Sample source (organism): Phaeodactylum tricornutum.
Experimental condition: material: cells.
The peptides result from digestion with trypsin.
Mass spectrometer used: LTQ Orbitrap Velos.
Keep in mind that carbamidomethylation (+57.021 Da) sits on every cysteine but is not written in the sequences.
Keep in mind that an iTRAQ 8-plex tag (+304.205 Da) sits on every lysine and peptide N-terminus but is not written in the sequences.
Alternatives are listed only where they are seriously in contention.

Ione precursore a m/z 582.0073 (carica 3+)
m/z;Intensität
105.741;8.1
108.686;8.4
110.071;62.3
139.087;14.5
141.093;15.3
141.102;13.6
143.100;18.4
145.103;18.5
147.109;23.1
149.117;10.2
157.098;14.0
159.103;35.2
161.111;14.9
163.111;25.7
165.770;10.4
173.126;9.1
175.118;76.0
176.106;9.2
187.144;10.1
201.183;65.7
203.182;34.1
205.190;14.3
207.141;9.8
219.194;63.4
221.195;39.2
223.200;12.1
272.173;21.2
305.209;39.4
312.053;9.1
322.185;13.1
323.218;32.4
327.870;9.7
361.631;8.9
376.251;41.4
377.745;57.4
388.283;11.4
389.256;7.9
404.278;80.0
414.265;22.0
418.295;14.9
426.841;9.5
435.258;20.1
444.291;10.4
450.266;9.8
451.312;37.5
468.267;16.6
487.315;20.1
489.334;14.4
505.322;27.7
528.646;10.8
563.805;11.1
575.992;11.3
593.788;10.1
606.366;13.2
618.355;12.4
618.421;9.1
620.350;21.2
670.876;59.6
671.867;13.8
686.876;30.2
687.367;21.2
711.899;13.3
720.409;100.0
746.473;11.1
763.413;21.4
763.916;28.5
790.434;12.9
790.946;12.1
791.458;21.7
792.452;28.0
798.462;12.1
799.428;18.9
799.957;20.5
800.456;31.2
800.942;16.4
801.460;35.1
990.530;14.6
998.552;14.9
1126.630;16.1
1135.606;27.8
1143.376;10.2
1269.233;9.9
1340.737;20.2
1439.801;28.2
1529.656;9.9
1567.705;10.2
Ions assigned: y1 at 175.118, y2 at 322.185, y3 2+ at 377.745, y4 2+ at 435.258, y5 at 998.552, y6 2+ at 563.805, y7 2+ at 620.350, y8 at 1340.737, y8 2+ at 670.876, b1 at 404.278, b2 at 505.322, b4 at 746.473, b6 at 990.530, b2-H2O at 487.315, cleaved tag at 305.209
Ranked matches:
  VTLQEDKFR, 0.99
Monoisotopic mass: 1743.0140 Da | Precursor error: -8.0 ppm | Share of listed intensity explained: 25% | Backbone bonds with an ion: 8 of 8 | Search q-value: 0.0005 | Protein match: Uncharacterized protein (PTTT1_LOCUS765, A0A8J9WZ54) | Position in protein: 89-97 | Organism: Phaeodactylum tricornutum | Neutral mass: 1743.000 Da